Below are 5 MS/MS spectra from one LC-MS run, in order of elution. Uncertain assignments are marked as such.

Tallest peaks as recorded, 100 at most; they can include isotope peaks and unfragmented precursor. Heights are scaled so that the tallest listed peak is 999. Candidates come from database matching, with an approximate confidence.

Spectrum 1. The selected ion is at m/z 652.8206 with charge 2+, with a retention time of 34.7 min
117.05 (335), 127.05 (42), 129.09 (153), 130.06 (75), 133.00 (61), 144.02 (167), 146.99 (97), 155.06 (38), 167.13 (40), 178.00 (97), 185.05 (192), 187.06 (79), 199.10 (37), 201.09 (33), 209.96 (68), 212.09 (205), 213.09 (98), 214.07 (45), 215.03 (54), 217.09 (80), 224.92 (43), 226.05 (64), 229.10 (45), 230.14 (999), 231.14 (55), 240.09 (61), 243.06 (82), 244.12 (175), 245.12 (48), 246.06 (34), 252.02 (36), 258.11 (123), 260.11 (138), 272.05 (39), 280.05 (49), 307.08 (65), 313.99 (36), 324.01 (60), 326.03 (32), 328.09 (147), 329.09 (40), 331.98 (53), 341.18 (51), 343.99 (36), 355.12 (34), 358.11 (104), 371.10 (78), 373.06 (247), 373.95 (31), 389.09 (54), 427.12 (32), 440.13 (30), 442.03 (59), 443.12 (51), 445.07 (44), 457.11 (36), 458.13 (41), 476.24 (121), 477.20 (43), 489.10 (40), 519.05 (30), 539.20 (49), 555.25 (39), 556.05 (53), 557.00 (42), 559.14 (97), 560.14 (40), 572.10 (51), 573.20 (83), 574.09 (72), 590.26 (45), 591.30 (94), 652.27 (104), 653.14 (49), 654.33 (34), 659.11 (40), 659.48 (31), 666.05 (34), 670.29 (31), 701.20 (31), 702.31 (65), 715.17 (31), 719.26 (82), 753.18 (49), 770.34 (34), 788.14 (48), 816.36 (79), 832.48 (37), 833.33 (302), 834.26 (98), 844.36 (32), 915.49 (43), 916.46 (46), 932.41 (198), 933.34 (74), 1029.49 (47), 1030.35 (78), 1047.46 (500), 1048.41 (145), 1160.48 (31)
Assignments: 146.99 y1 +K; 260.11 y2 +L; 389.09 y3 +E; 476.24 y4 +S; 591.30 y5 +D; 719.26 y6 +Q; 833.33 y7 +N; 932.41 y8 +V; 1047.46 y9 +D; 1160.48 y10 +L; 258.11 b2 +(cam)-SL; 373.06 b3 +D; 916.46 b8; 129.09 y1-18; 243.06 y2-17; 573.20 y5-18; 701.20 y6-18; 702.31 y6-17; 816.36 y7-17; 1029.49 y9-18; 240.09 b2-18; 355.12 b3-18; 117.05 a1; 230.14 a2; 373.95 b3 M+1; 477.20 y4 M+1; 834.26 y7 M+1; 933.34 y8 M+1; 1048.41 y9 M+1
Best match: (cam)-SLDVNQDSELK
Reliability: leaning

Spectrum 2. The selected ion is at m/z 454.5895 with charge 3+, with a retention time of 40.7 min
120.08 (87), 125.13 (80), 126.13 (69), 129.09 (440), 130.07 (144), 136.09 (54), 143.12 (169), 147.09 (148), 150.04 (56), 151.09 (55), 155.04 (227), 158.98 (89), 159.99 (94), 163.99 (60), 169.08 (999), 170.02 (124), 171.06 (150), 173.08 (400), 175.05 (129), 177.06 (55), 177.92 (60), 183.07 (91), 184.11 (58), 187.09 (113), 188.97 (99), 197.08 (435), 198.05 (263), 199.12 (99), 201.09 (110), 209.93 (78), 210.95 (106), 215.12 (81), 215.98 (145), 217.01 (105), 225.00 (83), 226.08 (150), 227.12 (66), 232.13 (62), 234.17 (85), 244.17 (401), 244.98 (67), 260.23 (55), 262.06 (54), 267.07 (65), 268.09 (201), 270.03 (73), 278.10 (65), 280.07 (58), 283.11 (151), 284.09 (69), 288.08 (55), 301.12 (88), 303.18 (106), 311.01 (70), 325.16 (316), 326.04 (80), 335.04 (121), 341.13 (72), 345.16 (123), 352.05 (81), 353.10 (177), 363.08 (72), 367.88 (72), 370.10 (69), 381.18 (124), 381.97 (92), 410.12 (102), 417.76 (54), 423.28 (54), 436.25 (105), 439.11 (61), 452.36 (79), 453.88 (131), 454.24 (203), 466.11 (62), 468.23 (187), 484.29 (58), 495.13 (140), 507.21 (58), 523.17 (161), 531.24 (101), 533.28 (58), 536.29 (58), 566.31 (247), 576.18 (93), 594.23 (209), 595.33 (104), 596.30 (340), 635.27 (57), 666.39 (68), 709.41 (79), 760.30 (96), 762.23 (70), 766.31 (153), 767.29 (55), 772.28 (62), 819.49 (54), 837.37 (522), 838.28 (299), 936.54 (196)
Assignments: 147.09 y1 +K; 244.17 y2 +P; 381.18 y3 +H; 468.23 y4 +S; 596.30 y6 +GA; 709.41 y7 +L; 837.37 y9 +AG; 936.54 y10 +V; 129.09 b2 +GA; 215.98 b3 +S; 226.08 y2-18; 301.12 a4; 766.31 y8 or b9; 838.28 y9 M+1
Best match: GASIPVAGLGASHPK
Reliability: confident
PTMs: none
Formula: C60H100N18O18
Calculated mass: 1360.7463 Da

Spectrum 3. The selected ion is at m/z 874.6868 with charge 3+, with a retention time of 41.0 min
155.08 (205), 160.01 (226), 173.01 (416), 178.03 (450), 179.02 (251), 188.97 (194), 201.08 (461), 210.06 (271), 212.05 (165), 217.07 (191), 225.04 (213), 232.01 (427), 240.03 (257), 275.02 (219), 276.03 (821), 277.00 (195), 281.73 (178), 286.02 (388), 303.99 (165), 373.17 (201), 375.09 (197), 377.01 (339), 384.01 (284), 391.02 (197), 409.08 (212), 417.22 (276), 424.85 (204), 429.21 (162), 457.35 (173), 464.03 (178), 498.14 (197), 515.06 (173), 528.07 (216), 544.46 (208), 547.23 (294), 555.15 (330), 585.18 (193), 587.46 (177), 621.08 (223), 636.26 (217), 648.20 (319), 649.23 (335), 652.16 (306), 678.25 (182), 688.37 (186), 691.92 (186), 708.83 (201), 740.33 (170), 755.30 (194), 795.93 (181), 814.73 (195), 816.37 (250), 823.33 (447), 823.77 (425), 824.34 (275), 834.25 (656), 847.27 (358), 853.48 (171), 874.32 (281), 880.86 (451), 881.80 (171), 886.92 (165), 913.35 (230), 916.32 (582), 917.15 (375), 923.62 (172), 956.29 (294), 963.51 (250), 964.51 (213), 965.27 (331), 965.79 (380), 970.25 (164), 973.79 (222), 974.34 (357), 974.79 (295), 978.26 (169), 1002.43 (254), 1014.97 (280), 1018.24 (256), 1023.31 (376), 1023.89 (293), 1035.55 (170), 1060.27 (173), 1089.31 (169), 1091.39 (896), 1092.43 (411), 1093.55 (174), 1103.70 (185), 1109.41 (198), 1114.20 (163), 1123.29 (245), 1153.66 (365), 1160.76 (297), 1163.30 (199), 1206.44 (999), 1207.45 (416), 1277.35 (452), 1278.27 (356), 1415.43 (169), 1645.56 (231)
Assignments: 179.02 y1 +C(cam); 276.03 y2 +P; 391.02 y3 +D; 547.23 y4 +R; 648.20 y5 +T; 834.25 y6 +W; 1091.39 y9 +GAE; 1206.44 y10 +D; 1277.35 y11 +A; 1645.56 y15; 823.33 y15^2; 880.86 y16^2 +D; 916.32 y17^2 +A; 974.34 y18^2 +D; 1023.31 y19^2 +V; 1103.70 y20^2 +C(cam); 1160.76 y21^2 +D; 201.08 b2 +LS; 417.22 b4 +TD; 708.83 b14^2; 173.01 a2; 1092.43 y9 M+1; 1207.45 y10 M+1; 1278.27 y11 M+1
Best match: LSTDC(cam)VDADGSSHADGAEWTRDPC(cam)
Reliability: confident
PTMs: carbamidomethylation on C5 and carbamidomethylation on C24
Formula: C104H156N32O44S2
Calculated mass: 2621.0395 Da

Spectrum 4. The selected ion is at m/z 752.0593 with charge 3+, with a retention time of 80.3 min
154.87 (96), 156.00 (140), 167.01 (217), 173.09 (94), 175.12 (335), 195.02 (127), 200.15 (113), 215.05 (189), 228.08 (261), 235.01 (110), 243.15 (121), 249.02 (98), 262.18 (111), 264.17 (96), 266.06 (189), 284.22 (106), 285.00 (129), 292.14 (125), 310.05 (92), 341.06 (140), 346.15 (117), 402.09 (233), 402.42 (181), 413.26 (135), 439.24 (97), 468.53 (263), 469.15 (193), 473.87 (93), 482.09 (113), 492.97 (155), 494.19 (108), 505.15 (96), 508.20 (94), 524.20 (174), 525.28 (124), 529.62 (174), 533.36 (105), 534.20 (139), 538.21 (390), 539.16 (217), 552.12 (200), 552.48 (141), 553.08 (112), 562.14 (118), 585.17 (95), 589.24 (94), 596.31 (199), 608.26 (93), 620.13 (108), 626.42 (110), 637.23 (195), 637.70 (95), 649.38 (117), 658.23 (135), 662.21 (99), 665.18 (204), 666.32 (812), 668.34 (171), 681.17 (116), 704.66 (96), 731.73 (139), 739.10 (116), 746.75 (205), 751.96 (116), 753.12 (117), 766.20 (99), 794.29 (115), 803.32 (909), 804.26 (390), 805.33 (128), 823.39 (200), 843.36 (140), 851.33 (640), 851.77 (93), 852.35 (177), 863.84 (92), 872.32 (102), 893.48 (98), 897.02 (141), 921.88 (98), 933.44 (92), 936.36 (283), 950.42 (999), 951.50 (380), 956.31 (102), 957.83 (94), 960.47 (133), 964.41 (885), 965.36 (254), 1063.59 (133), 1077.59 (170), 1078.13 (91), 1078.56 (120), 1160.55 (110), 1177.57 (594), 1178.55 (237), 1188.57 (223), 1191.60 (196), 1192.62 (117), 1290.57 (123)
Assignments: 175.12 y1 +R; 538.21 y4 +YSI; 666.32 y5 +Q; 803.32 y6 +H; 950.42 y7 +F; 1063.59 y8 +I; 1177.57 y9 +N; 589.24 y9^2; 1290.57 y10 +I; 243.15 b2 +LE; 552.12 b4 +DH(cam); 665.18 b5 +L; 794.29 b6 +E; 851.33 b7 +G; 964.41 b8 +I; 1077.59 b9 +I; 1191.60 b10 +N; 596.31 b10^2; 933.44 y7-17; 534.20 b4-18; 215.05 a2; 804.26 y6 M+1; 951.50 y7 M+1; 965.36 b8 M+1; 1178.55 y9 M+1; 1192.62 b10 M+1
Best match: LEDH(cam)LEGIINIFHQYSIR
Reliability: tentative
Alternative assignments: LED(cam)HLEGIINIFHQYSIR [doubtful]

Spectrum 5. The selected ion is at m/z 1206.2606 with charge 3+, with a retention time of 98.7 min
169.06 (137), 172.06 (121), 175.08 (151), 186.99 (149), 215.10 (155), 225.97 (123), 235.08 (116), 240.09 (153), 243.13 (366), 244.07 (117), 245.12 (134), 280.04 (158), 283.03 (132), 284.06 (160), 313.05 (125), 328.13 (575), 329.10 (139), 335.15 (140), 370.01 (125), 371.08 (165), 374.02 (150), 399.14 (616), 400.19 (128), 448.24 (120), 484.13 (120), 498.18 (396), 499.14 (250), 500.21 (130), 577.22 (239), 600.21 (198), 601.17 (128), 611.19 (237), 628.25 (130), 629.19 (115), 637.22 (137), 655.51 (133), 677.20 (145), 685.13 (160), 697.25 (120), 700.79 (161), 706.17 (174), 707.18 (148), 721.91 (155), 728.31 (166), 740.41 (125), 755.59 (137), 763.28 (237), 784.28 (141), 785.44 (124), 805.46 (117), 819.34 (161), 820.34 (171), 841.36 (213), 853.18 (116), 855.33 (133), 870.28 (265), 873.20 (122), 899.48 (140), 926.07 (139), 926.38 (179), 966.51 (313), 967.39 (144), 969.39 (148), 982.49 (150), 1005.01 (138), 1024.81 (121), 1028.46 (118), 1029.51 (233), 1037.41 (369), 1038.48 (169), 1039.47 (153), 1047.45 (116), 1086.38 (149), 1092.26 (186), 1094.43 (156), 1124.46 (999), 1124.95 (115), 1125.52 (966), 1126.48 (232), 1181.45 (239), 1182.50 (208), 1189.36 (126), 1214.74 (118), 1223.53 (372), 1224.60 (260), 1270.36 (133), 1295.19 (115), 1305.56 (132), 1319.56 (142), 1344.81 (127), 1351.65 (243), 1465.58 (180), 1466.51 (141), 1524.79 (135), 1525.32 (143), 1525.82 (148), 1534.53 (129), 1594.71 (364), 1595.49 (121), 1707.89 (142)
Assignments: 175.08 y1 +R; 335.15 y2 +C(cam); 448.24 y3 +I; 577.22 y4 +E; 706.17 y5 +E; 819.34 y6 +L; 966.51 y7 +F; 1037.41 y8 +A; 1124.46 y9 +S; 1223.53 y10 +V; 1351.65 y11 +Q; 1465.58 y12 +N; 1594.71 y13 +E; 1707.89 y14 +L; 1047.45 y18^2; 215.10 b2 +DV; 328.13 b3 +L; 399.14 b4 +A; 498.18 b5 +V; 740.41 b7 +IE; 1524.79 b14; 186.99 a2; 400.19 b4 M+1; 967.39 y7 M+1; 1038.48 y8 M+1; 1224.60 y10 M+1; 1466.51 y12 M+1
Best match: DVLAVIEKPTGSE(cam)QPAGC(cam)LENQVSAFLEEIC(cam)R
Reliability: doubtful
Alternative assignments: DVLAVIEK(cam)PTGSEQPAGC(cam)LENQVSAFLEEIC(cam)R [doubtful]

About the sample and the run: Protease used: trypsin. Ions fragmented via HCD. Fragment masses are of low resolution, good to about 0.5 m/z.